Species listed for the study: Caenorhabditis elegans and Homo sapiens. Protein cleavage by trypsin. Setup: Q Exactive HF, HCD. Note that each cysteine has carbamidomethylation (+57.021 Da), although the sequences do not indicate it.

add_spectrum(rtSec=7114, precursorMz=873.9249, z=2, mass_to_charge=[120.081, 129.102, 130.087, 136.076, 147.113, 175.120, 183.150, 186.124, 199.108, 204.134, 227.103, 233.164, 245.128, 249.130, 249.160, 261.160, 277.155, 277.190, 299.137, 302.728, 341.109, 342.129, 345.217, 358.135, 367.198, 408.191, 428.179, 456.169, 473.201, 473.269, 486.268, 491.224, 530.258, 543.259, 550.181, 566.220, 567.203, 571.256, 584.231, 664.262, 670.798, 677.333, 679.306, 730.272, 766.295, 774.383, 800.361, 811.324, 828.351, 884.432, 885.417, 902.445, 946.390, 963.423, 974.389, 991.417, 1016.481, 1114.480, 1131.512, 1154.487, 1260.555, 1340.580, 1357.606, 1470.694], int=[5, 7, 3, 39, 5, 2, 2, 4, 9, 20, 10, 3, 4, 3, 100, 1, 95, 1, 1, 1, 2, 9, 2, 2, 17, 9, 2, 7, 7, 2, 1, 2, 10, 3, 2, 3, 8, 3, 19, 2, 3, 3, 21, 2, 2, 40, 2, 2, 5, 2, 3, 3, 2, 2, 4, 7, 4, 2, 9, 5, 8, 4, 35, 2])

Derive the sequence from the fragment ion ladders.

Precursor record: m/z 873.9249 | charge 2+ | neutral mass 1745.835 Da.

For the y series, read from the C-terminus and start from water plus a proton (19.018):
y1 147.113: +128.095 = K
y2 204.134: +57.021 = G
y3 367.198: +163.064 = Y
y4 530.258: +163.060 = Y
y5 677.333: +147.075 = F
y6 774.383: +97.050 = P
y7 902.445: +128.062 = Q
y8 1016.481: +114.036 = N
y9 1131.512: +115.031 = D
y10 1260.555: +129.043 = E
y11 1357.606: +97.051 = P
y12 1470.694: +113.088 = L/I
Gap between the last y ion and the whole peptide (MH+): 276.15 = a gap that may be L/I + Y (this step gives no order)

These singly charged ions give only part of the sequence: [276.15]LPEDNQPFYYGK. L = Leu or Ile.

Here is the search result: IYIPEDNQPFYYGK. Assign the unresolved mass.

- IY: calculated 276.147, observed 276.15
Whole peptide: calculated 1745.830 Da, measured 1745.835.

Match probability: 0.99
Peak assignments: imm(F) (120.081), y1-H2O (129.102), y1-NH3 (130.087), imm(Y) (136.076), y1 (147.113), y2-H2O (186.124), internal PE-CO (199.108), y2 (204.134), internal PE (227.103), internal PF (245.128), a2 (249.160), b2 (277.155), internal PED (342.129), internal DNQ (358.135), y3 (367.198), internal PFY (408.191), y4 (530.258), internal PFYY (571.256), internal PEDNQ (584.231), y11-NH3++ (670.798), y5 (677.333), y11++ (679.306), y6 (774.383), y7-NH3 (885.417), y7 (902.445), y8 (1016.481), y9-NH3 (1114.480), y9 (1131.512), y10 (1260.555), y11-NH3 (1340.580), y11 (1357.606), y12 (1470.694)